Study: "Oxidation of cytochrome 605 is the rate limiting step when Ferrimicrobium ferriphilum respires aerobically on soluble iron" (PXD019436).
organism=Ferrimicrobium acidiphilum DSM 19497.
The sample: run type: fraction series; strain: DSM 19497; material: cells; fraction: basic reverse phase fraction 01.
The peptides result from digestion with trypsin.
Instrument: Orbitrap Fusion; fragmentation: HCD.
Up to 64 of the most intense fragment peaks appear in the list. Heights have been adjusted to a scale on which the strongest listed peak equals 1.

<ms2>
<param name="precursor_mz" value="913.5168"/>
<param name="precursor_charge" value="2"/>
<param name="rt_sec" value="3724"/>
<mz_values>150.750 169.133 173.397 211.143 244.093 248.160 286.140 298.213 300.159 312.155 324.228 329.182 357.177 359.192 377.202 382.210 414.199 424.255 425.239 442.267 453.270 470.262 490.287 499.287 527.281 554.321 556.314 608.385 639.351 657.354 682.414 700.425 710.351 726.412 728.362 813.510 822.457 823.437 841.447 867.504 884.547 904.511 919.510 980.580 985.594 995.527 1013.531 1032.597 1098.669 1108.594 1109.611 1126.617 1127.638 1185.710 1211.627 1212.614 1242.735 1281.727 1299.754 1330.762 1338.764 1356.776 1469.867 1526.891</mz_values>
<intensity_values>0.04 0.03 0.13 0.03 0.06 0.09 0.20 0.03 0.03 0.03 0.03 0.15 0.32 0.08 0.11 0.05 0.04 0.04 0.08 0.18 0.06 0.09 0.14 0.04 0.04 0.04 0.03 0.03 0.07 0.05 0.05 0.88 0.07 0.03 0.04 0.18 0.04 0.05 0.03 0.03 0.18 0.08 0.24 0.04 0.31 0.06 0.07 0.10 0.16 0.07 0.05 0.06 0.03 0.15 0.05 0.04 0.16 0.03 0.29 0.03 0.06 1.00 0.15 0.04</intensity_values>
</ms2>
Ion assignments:
248.160	y2
377.202	y3
490.287	y4
700.425	y6
813.510	y7
884.547	y8
985.594	y9
1098.669	y10
1185.710	y11
1242.735	y12
1299.754	y13
1356.776	y14
1469.867	y15
286.140	b3
357.177	b4
470.262	b5
527.281	b6
728.362	b9
841.447	b10
1013.531	b12
1126.617	b13
359.192	y3-18
682.414	y6-18
1281.727	y13-18
1338.764	y14-18
710.351	b9-18
823.437	b10-18
995.527	b12-18
1108.594	b13-18
329.182	a4
442.267	a5
499.287	a6
904.511	prec-18^2
211.143	int LP
244.093	int GDA
324.228	int LPI
453.270	int PIIE
554.321	int PIIET
Best candidate: LGDALGGGSLTALPIIETK 99%
Formula: C81H140N20O27
Monoisotopic mass: 1825.0197 Da
Explained intensity: 81%
Bond coverage: 14 of 18
Protein: ATP synthase subunit alpha (atpA, A0A0D8FX63)
Protein positions: 308-326
Protein's organism: Ferrimicrobium acidiphilum